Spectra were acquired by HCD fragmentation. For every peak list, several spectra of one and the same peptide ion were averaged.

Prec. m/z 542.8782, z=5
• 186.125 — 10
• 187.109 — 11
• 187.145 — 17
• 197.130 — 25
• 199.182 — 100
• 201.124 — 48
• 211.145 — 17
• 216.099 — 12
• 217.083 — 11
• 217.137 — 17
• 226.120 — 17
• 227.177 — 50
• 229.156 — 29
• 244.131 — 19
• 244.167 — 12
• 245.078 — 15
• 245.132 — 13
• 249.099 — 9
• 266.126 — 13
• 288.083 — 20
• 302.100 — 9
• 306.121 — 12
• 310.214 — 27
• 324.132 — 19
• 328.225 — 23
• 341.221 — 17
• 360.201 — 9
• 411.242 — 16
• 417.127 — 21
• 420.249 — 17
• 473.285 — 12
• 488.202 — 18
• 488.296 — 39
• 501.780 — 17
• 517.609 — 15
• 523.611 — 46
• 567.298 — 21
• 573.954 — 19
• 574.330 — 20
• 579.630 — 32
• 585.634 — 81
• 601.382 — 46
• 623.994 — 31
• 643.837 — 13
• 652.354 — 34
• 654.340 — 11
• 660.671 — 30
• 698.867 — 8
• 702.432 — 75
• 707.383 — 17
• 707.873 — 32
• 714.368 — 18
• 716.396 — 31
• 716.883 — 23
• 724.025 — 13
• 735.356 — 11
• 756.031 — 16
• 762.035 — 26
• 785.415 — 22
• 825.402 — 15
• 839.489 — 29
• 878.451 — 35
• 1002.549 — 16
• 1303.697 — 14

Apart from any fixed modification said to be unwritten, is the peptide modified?
No.

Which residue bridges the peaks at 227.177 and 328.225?
Gap: 101.048 | Match: threonine (T) | Residue mass: 101.048

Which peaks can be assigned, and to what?
199.182  a2
201.124  internal-TV
217.083  internal-DE-CO
217.137  internal-LM-CO
227.177  b2
245.078  internal-DE
245.132  internal-LM
266.126  internal-HQ
288.083  internal-DGD
302.100  internal-GDE
306.121  internal-GEH-H2O
310.214  b3-H2O
324.132  internal-GEH
328.225  b3
411.242  y7-H2O^2+
417.127  internal-DGDE
420.249  y7^2+
488.296  y4
501.780  y8^2+
523.611  y13^3+
567.298  y9^2+
585.634  y15^3+
601.382  y5
643.837  y11-NH3^2+
652.354  y11^2+
702.432  y6
707.383  y12-H2O^2+
707.873  y12-NH3^2+
714.368  b7
762.035  y20^3+
825.402  b8-H2O
839.489  y7
1002.549  y8
1303.697  y11

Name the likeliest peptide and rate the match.
1. IITVDGDEIGEHQGLMYHTLGQRK	0.99

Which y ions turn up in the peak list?
y4, y5, y6, y7, y8, y9, y11, y13, y15 and y20.

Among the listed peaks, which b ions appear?
b2, b3 and b7.